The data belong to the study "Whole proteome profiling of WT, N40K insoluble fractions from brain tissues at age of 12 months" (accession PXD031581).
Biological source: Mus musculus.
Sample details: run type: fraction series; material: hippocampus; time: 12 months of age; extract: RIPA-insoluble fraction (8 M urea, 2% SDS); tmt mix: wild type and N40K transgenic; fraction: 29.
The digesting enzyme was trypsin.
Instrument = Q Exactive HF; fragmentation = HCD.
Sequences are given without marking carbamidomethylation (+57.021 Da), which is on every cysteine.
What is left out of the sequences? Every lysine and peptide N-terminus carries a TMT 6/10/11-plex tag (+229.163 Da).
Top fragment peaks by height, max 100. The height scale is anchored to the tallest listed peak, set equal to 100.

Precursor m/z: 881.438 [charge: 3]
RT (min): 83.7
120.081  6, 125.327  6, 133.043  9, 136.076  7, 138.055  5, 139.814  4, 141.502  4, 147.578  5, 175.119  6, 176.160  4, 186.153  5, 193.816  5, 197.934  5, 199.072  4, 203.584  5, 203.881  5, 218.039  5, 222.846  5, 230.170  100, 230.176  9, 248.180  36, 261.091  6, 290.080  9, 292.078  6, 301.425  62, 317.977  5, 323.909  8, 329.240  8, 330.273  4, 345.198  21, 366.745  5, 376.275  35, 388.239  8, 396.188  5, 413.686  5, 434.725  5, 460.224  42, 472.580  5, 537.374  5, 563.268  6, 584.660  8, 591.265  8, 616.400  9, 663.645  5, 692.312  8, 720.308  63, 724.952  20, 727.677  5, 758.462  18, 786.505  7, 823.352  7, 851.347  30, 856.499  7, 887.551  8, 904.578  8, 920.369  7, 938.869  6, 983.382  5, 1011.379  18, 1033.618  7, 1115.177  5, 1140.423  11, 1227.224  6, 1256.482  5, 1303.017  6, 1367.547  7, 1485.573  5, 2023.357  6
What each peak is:
376.275,y(1) +K
904.578,y(6)
1033.618,y(7) +E
345.198,b(1) +D
460.224,b(2) +D
591.265,b(3) +M
720.308,b(4) +E
851.347,b(5) +M
1011.379,b(6) +C
1140.423,b(7) +E
1367.547,b(9) +LN
616.400,y(3)-17
786.505,y(5)-17
887.551,y(6)-17
563.268,a(3)
692.312,a(4)
823.352,a(5)
983.382,a(6)
133.043,immonium C(cam)
230.170,tag ion
Suggested sequence: DDMEMCELNLEETGLTRK
P(correct): 99%
Theoretical neutral mass: 2641.2803 Da | Backbone bonds with an ion: 11 of 17 | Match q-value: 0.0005 | Protein: Unconventional myosin-VI (Myo6, Q64331) | Position in protein: 1199-1216 | Organism: Mus musculus